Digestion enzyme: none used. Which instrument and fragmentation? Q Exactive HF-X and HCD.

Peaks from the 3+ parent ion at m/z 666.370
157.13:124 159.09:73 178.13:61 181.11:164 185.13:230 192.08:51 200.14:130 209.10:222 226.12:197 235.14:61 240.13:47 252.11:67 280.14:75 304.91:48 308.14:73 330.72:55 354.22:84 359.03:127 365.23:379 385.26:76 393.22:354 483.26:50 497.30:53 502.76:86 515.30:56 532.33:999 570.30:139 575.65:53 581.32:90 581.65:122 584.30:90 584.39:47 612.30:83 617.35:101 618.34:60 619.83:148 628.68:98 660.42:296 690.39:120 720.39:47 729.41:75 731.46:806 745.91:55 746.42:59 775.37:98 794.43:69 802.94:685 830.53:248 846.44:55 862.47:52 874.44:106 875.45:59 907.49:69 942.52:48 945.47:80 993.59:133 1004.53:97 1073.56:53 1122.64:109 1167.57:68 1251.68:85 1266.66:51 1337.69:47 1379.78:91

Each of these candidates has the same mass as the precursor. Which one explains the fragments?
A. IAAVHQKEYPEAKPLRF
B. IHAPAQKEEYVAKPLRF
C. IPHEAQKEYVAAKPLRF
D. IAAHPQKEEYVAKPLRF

Option D: IAAHPQKEEYVAKPLRF.

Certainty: 99%
Marked peaks: 532.33 [y4], 731.46 [y6], 802.94 [y13^2], 365.23 [a4], 393.22 [b4], 660.42 [y5], 830.53 [y7], 185.13 [b2], 209.10 [int. AH], 226.12 [int. PQ], 181.11 [int. AH-CO], 993.59 [y8], 200.14 [int. AK], 157.13 [a2], 690.39 [y11^2], 1122.64 [y9], 628.68 [y16^3], 775.37 [int. PQKEEY], 1004.53 [b9], 1379.78 [y11], 581.32 [y14^3], 584.30 [b10^2], 502.76 [b9^2], 1251.68 [y10], 354.22 [int. PQK], 612.30 [int. PQKEE], 729.41 [b7-NH3], 280.14 [int. AAH], 794.43 [y13-NH3^2], 1167.57 [b10], 618.34 [b6], 746.42 [b7], 515.30 [y4-NH3], 330.72 [y5^2], 745.91 [y12-NH3^2], 497.30 [y8^2], 862.47 [y14-H2O^2], 1266.66 [b11], 483.26 [int. PQKE], 942.52 [y16^2], 1337.69 [b12]